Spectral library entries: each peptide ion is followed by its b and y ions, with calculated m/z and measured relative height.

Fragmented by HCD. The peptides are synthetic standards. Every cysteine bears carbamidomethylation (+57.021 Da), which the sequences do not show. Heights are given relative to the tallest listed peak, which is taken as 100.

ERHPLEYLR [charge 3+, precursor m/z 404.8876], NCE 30
175.119,22 (y1)
212.109,11 (b3(2+))
260.635,7 (b4(2+))
286.151,53 (b2)
288.203,8 (y2)
317.177,5 (b5(2+))
381.698,6 (b6(2+))
395.727,21 (y6(2+))
423.210,83 (b3)
451.266,35 (y3)
463.230,2 (b7(2+))
520.263,2 (b4)
580.309,100 (y4)
633.347,2 (b5)
693.393,55 (y5)
762.389,3 (b6)
790.446,14 (y6)

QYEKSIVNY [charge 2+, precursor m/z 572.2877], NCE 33
182.081,100 (y1)
292.129,11 (b2)
296.124,66 (y2)
395.193,6 (y3)
421.172,9 (b3)
481.751,9 (b8(2+))
549.267,6 (b4)
636.299,11 (b5)
723.404,9 (y6)
749.383,11 (b6)
848.451,13 (b7)
852.446,21 (y7)
962.494,7 (b8)
1015.509,11 (y8)

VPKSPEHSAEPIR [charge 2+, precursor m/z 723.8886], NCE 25
175.119,5 (y1)
197.128,13 (b2)
325.223,25 (b3)
385.256,17 (y3)
412.255,29 (b4)
518.265,7 (y9(2+))
561.781,19 (y10(2+))
625.828,75 (y11(2+))
638.351,5 (b6)
672.367,6 (y6)
674.354,100 (y12(2+))
775.410,4 (b7)
809.426,9 (y7)
1035.522,62 (y9)
1062.521,12 (b10)
1122.554,42 (y10)
1250.649,14 (y11)
1272.658,6 (b12)

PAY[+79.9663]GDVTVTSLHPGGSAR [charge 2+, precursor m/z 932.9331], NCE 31
169.097,6 (b2)
175.119,5 (y1)
333.188,2 (y3)
390.210,1 (y4)
412.127,22 (b3)
447.231,4 (y5)
469.148,10 (b4)
544.284,100 (y6)
584.175,40 (b5)
641.349,3 (y13(2+))
681.343,35 (y7)
683.244,17 (b6)
784.291,6 (b7)
794.427,10 (y8)
881.459,22 (y9)
883.360,6 (b8)
982.506,47 (y10)
984.407,2 (b9)
1071.439,1 (b10)
1081.575,20 (y11)
1182.623,40 (y12)
1281.691,16 (y13)
1321.582,22 (b12)
1396.718,4 (y14)
1453.739,5 (y15)

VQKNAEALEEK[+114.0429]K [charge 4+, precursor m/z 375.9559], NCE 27
147.113,24 (y1)
195.129,2 (y2(2+))
228.134,35 (b2)
235.640,2 (b4(2+))
271.158,3 (b5(2+))
324.172,2 (y4(2+))
335.680,16 (b6(2+))
356.229,2 (b3)
371.198,38 (b7(2+))
380.714,13 (y5(2+))
389.251,50 (y2)
416.232,5 (y6(2+))
427.740,9 (b8(2+))
470.272,14 (b4)
516.272,10 (y8(2+))
518.293,52 (y3)
541.309,8 (b5)
637.341,8 (y10(2+))
647.336,100 (y4)
670.352,16 (b6)
741.389,39 (b7)
760.420,26 (y5)
831.457,12 (y6)
854.473,5 (b8)
1031.537,8 (y8)

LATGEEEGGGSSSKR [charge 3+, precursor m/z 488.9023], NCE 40
175.119,84 (y1)
185.128,33 (b2)
282.659,3 (y5(2+))
303.214,14 (y2)
311.169,15 (y6(2+))
339.680,5 (y7(2+))
368.191,16 (y8(2+))
390.246,9 (y3)
432.712,10 (y9(2+))
477.278,22 (y4)
497.233,3 (y10(2+))
564.310,20 (y5)
590.265,10 (y12(2+))
621.331,23 (y6)
640.789,10 (y13(2+))
678.353,37 (y7)
735.374,100 (y8)
864.417,50 (y9)
993.460,26 (y10)
1179.524,4 (y12)

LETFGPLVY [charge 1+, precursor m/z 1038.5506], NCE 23
281.150,3 (y2)
344.182,1 (b3)
491.286,49 (y4)
548.308,35 (y5)
645.324,4 (b6)
695.376,20 (y6)
758.408,32 (b7)
796.424,19 (y7)
857.477,100 (b8)

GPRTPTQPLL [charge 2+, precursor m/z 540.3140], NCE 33
132.102,4 (y1)
155.081,1 (b2)
245.186,8 (y2)
305.669,1 (b6(2+))
311.183,2 (b3)
342.239,30 (y3)
369.698,9 (b7(2+))
412.230,3 (b4)
418.225,23 (b8(2+))
474.767,3 (b9(2+))
610.331,9 (b6)
738.389,100 (b7)
948.526,4 (b9)

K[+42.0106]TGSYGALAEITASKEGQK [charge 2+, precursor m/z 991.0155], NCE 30
147.113,5 (y1)
272.160,35 (b2)
329.182,21 (b3)
332.193,25 (y3)
416.214,22 (b4)
461.235,27 (y4)
579.277,13 (b5)
589.330,24 (y5)
676.362,35 (y6)
707.336,15 (b7)
747.400,40 (y7)
820.420,14 (b8)
826.928,5 (y16(2+))
848.447,73 (y8)
855.439,41 (y17(2+))
891.457,6 (b9)
905.963,16 (y18(2+))
961.531,58 (y9)
1020.500,15 (b10)
1090.574,68 (y10)
1133.584,8 (b11)
1161.611,100 (y11)
1274.695,67 (y12)
1345.732,27 (y13)
1402.754,93 (y14)
1565.817,27 (y15)
1649.838,5 (b16)
1652.849,6 (y16)
1709.870,24 (y17)

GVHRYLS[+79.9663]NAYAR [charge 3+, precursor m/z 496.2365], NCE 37
157.097,18 (b2)
175.119,100 (y1)
225.632,21 (b4(2+))
246.156,44 (y2)
307.164,14 (b5(2+))
409.219,77 (y3)
450.257,32 (b4)
480.257,61 (y4)
594.299,39 (y5)
613.320,17 (b5)